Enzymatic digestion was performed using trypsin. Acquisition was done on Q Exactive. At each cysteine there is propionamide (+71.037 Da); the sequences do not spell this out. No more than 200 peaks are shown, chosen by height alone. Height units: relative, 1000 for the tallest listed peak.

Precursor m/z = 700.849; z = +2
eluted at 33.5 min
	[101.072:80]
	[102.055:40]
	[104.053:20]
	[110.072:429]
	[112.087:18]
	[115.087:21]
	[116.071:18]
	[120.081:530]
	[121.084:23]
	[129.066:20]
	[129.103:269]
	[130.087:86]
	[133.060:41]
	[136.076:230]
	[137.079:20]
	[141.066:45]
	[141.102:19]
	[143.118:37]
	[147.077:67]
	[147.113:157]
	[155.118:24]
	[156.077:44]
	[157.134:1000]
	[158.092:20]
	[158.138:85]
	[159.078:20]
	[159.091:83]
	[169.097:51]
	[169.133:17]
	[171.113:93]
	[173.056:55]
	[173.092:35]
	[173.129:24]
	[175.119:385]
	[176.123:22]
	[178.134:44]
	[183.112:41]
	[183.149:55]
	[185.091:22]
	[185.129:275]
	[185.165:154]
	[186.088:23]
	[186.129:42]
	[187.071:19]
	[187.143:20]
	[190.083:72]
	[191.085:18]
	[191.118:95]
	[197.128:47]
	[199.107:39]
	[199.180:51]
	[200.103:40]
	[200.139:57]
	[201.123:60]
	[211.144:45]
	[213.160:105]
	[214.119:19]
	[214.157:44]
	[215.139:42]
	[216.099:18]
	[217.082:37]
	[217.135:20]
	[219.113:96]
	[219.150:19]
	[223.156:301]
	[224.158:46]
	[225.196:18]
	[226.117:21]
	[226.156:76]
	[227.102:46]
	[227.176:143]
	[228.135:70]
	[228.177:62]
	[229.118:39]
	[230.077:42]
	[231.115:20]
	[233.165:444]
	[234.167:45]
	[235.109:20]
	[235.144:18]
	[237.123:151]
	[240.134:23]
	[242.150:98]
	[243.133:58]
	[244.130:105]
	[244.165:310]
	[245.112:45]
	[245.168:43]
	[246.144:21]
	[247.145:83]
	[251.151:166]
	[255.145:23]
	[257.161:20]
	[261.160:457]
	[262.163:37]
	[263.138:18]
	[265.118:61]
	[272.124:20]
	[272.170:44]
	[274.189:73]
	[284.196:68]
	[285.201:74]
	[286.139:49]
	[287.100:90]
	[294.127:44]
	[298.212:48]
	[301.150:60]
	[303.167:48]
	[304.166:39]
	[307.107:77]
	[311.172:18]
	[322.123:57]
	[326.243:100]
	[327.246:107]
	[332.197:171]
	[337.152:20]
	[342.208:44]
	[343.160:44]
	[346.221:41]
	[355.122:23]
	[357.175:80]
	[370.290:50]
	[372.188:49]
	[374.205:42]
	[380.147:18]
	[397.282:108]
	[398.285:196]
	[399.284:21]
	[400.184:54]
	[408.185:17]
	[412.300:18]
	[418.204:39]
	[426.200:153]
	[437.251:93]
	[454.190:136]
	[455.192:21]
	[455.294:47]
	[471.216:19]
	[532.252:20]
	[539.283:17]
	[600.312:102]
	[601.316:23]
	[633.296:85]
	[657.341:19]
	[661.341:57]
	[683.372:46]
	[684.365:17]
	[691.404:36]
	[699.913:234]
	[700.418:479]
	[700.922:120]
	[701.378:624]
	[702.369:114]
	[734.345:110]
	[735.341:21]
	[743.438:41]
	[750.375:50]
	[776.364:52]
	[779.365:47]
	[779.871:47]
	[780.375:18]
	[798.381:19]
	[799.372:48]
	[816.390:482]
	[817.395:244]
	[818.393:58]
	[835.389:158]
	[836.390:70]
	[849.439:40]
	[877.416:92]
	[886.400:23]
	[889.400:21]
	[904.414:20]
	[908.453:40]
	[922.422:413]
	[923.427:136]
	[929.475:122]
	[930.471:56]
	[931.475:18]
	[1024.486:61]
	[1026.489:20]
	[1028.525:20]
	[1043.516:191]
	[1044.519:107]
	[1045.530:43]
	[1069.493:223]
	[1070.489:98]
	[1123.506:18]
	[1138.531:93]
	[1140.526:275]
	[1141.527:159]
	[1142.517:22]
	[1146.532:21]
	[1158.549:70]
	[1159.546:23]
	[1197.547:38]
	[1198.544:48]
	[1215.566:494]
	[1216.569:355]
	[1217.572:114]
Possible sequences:
  LFAFSTTTNGGER | 90%
PTMs: none
Chemical formula: C61H93N17O21
Monoisotopic mass: 1399.6732 Da
Explained intensity: 22%
Order not fixed by the main ion series: L1-F2, G10-E12
Interpreted peaks:
102.055 imm(E)
112.087 imm(R-NH3)
120.081 imm(F)
121.084 imm(F) iso1
158.092 y1-NH3
175.119 y1
176.123 y1 iso1
233.165 a2
234.167 a2 iso1
261.160 b2
262.163 b2 iso1
332.197 b3
418.204 y4
532.252 y5
633.296 y6
734.345 y7
835.389 y8
836.390 y8 iso1
904.414 y9-H2O
922.422 y9
923.427 y9 iso1
1069.493 y10
1070.489 y10 iso1
1123.506 y11-NH3
1140.526 y11
1141.527 y11 iso1